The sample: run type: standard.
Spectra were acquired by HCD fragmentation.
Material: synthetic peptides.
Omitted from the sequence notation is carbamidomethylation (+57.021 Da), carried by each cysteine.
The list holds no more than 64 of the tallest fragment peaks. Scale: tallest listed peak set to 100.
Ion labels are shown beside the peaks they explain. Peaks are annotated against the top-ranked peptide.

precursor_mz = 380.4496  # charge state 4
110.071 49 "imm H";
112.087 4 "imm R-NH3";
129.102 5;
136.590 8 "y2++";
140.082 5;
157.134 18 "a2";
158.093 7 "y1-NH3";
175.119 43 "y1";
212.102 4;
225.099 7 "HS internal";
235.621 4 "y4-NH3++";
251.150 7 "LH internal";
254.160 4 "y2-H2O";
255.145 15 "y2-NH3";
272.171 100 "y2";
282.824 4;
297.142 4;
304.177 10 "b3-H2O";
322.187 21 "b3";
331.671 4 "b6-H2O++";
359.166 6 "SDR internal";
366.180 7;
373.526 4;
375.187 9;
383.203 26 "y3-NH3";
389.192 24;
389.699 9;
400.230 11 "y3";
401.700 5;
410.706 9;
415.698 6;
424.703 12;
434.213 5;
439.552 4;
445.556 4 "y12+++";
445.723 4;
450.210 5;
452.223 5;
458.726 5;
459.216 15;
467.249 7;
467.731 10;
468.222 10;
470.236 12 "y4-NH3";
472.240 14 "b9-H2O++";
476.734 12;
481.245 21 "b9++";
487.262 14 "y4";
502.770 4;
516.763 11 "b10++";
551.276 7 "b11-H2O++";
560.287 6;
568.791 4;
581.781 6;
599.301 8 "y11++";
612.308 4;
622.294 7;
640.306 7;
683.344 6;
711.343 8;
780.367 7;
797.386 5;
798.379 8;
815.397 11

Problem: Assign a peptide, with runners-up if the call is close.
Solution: ALHSDRPPSASQPR (0.99)

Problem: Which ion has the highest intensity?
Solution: Peak at m/z 272.171, assigned y2: the last 2 residues (PR), charge 1+.

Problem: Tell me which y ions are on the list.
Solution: y1, y2, y3, y4, y11 and y12.

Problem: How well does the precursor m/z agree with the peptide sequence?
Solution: The m/z should be 380.4497 in theory, so the error is -0.4 ppm.

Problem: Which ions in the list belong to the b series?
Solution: b3, b9 and b10.